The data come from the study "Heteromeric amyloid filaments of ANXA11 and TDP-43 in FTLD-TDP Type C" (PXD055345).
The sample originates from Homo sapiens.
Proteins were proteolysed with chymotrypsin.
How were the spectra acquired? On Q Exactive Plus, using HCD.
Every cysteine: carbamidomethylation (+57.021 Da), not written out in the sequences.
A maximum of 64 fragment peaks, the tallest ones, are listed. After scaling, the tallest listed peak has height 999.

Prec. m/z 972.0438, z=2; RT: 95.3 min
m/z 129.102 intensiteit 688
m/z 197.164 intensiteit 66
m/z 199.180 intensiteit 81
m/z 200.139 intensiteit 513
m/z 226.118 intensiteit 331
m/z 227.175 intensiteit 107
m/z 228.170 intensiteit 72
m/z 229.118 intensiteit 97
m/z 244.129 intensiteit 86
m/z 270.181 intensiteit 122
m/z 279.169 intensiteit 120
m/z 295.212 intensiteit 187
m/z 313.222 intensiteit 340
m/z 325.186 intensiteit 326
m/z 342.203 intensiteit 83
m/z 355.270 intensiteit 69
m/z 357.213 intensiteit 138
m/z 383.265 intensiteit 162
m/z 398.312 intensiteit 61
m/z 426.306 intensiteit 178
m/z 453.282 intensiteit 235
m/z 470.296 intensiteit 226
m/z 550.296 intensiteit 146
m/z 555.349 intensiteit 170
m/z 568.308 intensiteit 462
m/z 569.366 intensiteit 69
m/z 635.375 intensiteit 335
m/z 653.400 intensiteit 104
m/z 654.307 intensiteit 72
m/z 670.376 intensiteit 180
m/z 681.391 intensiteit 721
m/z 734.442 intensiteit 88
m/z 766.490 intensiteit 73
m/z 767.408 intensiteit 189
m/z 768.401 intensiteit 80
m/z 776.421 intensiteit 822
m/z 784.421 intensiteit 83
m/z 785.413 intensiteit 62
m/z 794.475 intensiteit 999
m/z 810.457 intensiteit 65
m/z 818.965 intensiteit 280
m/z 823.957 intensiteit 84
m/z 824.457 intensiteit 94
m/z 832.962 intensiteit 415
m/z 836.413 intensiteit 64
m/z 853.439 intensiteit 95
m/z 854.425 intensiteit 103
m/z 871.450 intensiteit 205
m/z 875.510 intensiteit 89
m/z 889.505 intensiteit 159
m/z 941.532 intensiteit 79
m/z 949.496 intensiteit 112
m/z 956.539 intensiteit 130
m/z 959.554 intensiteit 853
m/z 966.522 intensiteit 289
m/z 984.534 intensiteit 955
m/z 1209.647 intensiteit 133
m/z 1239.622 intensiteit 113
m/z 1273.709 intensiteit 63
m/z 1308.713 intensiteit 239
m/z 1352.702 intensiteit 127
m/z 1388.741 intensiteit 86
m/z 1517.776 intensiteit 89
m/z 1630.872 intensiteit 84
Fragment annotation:
279.169	y2
635.375	y5
734.442	y6
959.554	y8
1273.709	y11
1388.741	y12
1517.776	y13
1630.872	y14
200.139	b2
313.222	b3
426.306	b4
555.349	b5
670.376	b6
784.421	b7
871.450	b8
984.534	b9
1209.647	b11
1308.713	b12
776.421	b14(2+)
832.962	b15(2+)
889.505	b16(2+)
295.212	b3-H2O
853.439	b8-H2O
854.425	b8-NH3
966.522	b9-H2O
823.957	b15-H2O(2+)
824.457	b15-NH3(2+)
398.312	a4
956.539	a9
199.180	IL-CO internal
226.118	PQ internal
227.175	IL internal
228.170	VK internal
229.118	DI internal
244.129	KD internal
325.186	PQV internal
342.203	DII internal
355.270	KIL internal
357.213	KDI internal
453.282	PQVK internal
470.296	KDII internal
568.308	PQVKD internal
681.391	PQVKDI internal
Interpretation: AKILEDNSIPQVKDIIF
Probability correct: 0.99
Molecular formula: C89H147N21O27; Cleavages seen: 13 of 16; Residues whose order the peaks leave open: A1-K2, P10-Q11, K13-D14